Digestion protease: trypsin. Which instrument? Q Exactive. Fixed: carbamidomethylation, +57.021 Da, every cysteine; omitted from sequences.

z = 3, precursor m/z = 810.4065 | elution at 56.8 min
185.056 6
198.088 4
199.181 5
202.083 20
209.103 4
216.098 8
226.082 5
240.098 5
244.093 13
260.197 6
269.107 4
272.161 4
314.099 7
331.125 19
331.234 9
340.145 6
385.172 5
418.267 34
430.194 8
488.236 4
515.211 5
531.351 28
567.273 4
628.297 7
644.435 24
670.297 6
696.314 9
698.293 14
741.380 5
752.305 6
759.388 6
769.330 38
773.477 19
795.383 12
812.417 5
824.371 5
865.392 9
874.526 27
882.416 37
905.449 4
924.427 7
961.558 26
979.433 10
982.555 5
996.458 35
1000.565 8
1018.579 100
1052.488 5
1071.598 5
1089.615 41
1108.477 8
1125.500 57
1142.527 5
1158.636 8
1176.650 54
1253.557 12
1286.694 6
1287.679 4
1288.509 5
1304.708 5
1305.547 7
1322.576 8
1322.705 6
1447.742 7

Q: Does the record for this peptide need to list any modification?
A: Yes, record deamidation on Q17.

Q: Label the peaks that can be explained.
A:
260.197 y2 +IK
331.234 y3 +A
418.267 y4 +S
531.351 y5 +L
644.435 y6 +I
773.477 y7 +Q[Deamidated]
874.526 y8 +T
961.558 y9 +S
1018.579 y10 +G
1089.615 y11 +A
1176.650 y12 +S
1304.708 y13 +Q
202.083 b2 +SN
331.125 b3 +E
430.194 b4 +V
698.293 b6 +MH
769.330 b7 +A
385.172 b7²⁺
882.416 b8 +L
996.458 b9 +N
1125.500 b10 +E
1253.557 b11 +Q
1000.565 y10-H2O
1071.598 y11-H2O
1158.636 y12-H2O
1286.694 y13-H2O
1287.679 y13-NH3
185.056 b2-NH3
314.099 b3-NH3
752.305 b7-NH3
865.392 b8-NH3
979.433 b9-NH3
1108.477 b10-NH3
1322.576 b12-H2O
670.297 a6
198.088 internal QS-H2O
209.103 internal HA
216.098 internal QS
226.082 internal NE-H2O
244.093 internal NE
269.107 internal MH
272.161 internal LSA
340.145 internal MHA

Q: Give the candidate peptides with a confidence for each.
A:
1. SNEVMHALNEQSAGSTQ[Deamidated]ILSAIK: 99%

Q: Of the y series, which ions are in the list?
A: y2, y3, y4, y5, y6, y7, y8, y9, y10, y11, y12 and y13.

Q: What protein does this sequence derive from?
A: Methyl-accepting chemotaxis protein (FUT82_16140, A0A0B7GWI5, Treponema phagedenis), residues 512 to 534.